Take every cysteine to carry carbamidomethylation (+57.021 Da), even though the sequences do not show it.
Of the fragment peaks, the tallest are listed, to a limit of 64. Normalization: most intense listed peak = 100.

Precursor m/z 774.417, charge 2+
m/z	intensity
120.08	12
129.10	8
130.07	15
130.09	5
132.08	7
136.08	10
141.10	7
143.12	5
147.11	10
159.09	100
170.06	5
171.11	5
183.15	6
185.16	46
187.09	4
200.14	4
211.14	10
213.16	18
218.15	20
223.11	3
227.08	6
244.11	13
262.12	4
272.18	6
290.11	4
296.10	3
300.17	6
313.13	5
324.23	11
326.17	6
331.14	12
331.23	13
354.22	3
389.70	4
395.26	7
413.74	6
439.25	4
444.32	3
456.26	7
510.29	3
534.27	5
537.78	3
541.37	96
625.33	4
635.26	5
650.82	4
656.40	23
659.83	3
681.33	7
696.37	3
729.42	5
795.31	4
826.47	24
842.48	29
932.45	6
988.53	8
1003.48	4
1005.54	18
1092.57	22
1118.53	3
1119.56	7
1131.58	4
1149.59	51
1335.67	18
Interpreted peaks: 147.11 y1+, 218.15 y2+, 331.23 y3+, 444.32 y4+, 541.37 y5+, 656.40 y6+, 842.48 y7+, 1005.54 y8+, 1092.57 y9+, 1149.59 y10+, 1335.67 y11+, 213.16 b2+, 456.26 b4+, 129.10 y1-H2O+, 130.09 y1-NH3+, 200.14 y2-H2O+, 537.78 y9-H2O++, 1131.58 y10-H2O+, 659.83 y11-NH3++, 185.16 a2+, 183.15 internal PL-CO, 211.14 internal PL, 244.11 internal WG, 272.18 internal IW-CO, 300.17 internal IW, 313.13 internal WGS-H2O, 324.23 internal PLL, 326.17 internal DPL, 331.14 internal WGS, 395.26 internal PLLA, 439.25 internal DPLL, 136.08 imm. Y, 159.09 imm. W
Leading candidate: VIWGSYWDPLLAK (confidence 50%); alternatively VLWGSYWDPLLAK (confidence 50%)
Neutral mass: 1546.819 Da

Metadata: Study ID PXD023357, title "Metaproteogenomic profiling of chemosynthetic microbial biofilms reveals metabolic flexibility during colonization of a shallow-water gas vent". Sample details: organism: microbial mat metagenome (Epsilon- and Gammaproteobacteria); material: filamentous microbial biofilm; setting: shallow-water marine gas vent, about 3 m depth; extract: total protein, Laemmli buffer and urea, in-gel trypsin digest; method: label-free nanoLC-MS/MS, C18, Q Exactive HF, data-dependent acquisition. The proteins had been digested by trypsin.